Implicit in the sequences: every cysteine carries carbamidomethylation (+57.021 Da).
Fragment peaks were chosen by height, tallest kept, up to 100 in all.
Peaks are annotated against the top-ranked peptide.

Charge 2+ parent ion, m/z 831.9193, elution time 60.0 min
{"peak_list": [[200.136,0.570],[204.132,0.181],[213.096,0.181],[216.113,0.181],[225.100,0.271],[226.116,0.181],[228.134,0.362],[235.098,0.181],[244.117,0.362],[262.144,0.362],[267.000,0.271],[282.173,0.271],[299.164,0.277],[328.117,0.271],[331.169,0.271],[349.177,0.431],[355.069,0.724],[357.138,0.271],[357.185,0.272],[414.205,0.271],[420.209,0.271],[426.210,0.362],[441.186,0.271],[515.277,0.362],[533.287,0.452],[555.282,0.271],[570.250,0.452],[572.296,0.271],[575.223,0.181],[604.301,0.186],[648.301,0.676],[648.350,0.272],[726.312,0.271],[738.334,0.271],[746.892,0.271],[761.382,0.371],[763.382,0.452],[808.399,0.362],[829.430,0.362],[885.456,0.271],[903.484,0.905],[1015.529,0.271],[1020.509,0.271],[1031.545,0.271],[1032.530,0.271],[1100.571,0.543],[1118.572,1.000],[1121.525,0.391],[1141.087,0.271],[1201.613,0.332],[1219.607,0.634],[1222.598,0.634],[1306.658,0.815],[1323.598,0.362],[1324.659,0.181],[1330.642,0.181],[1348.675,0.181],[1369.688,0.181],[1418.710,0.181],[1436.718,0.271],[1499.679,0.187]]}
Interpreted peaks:
1118.572	y11
903.484	y9
1306.658	y13
1219.607	y12
1100.571	y11-18
533.287	y5
262.144	y2
426.210	b4-18
515.277	y5-18
1201.613	y12-18
357.185	b3
420.209	y4
885.456	y9-18
1015.529	b10
1031.545	y10
1499.679	b15-17
Top hit: IGWSTSQAALDLGTDK
Certainty: firm, 99%
Modifications: none; Elemental formula: C72H115N19O26; Theoretical neutral mass: 1661.8261 Da; Error: -1.2 ppm; Matched intensity: 35%; Backbone bonds with an ion: 9 of 15; Precursor neutral mass: 1661.824 Da; Stretches of unproven order: I1-W3, A8-L10, G13-T14, D15-K16

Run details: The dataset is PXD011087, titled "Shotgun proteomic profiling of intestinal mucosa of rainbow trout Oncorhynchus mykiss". The sample comes from Oncorhynchus mykiss. Recorded for this sample: material: posterior intestinal mucosa; treatment: mock exposure (sterile tryptic soya broth); time: 3 days post exposure; extract: FASP tryptic digest. The proteins underwent trypsin digestion. Mass spectrometer used: TripleTOF 5600.